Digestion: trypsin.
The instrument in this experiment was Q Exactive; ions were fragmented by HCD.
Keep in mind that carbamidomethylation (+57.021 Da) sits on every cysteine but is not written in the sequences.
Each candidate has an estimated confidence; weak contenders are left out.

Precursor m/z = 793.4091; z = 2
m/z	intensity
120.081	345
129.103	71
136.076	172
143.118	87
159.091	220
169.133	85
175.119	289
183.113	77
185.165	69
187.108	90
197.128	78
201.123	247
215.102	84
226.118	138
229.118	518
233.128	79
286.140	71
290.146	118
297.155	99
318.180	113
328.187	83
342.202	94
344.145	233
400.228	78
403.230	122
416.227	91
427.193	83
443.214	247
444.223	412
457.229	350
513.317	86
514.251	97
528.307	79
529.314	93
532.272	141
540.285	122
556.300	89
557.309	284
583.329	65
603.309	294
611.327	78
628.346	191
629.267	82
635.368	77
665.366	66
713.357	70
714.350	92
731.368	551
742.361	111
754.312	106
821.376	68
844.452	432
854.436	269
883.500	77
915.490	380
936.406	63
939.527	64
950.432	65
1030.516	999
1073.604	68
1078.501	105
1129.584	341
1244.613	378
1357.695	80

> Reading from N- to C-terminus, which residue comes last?
Arginine, written R.

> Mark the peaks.
y1 +R (175.119) | y2 +D (290.146) | y3 +L (403.230) | y4 +E (532.272) | y5 +A (603.309) | y6 +Q (731.368) | y7 +I (844.452) | y8 +A (915.490) | y9 +D (1030.516) | y10 +V (1129.584) | y11 +D (1244.613) | y12 +L (1357.695) | b2 +LD (229.118) | b3 +L (342.202) | b4 +D (457.229) | b5 +V (556.300) | b7 +DA (742.361) | y6-H2O (713.357) | a2 (201.123) | internal DV-CO (187.108) | internal DV (215.102) | internal VDA (286.140) | internal LDV (328.187) | internal DLD (344.145) | internal DLDV (443.214)

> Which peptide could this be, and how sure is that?
LDLDVDAIQAELDR
Confidence in the match: very strong

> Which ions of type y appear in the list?
y1, y2, y3, y4, y5, y6, y7, y8, y9, y10, y11 and y12.